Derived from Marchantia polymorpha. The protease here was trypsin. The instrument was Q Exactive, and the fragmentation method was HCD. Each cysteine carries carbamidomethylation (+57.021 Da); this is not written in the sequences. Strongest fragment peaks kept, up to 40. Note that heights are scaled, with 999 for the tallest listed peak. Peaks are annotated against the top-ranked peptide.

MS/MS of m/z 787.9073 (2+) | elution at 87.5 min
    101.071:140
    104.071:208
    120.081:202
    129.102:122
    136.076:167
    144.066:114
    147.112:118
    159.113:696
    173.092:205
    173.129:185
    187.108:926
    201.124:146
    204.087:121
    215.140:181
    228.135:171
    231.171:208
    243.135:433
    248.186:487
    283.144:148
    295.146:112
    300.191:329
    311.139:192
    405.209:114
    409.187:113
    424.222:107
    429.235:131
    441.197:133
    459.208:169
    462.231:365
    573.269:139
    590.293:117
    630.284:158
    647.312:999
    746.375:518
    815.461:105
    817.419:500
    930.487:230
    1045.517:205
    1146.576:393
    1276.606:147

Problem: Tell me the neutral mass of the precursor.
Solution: Evaluating 2 × (m/z − 1.00728) gives 1573.800 Da.

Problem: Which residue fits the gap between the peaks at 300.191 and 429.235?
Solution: The spacing of 129.044 matches glutamate (E), whose residue mass is 129.043.

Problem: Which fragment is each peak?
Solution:
- Imm-Q, 101.071
- y(1)-H2O, 129.102
- y(1), 147.112
- a(2), 159.113
- b(2), 187.108
- int. LE-CO, 215.140
- int. AVG, 228.135
- int. LE, 243.135
- b(3), 300.191
- y(4), 405.209
- b(4), 429.235
- int. LETD, 459.208
- y(5), 462.231
- y(6)-NH3, 573.269
- y(6), 590.293
- y(7)-NH3, 630.284
- y(7), 647.312
- y(8), 746.375
- y(9), 817.419
- y(10), 930.487
- y(11), 1045.517
- y(12), 1146.576

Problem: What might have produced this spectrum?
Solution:
* SVLETDLAVGQGGNSK (99%)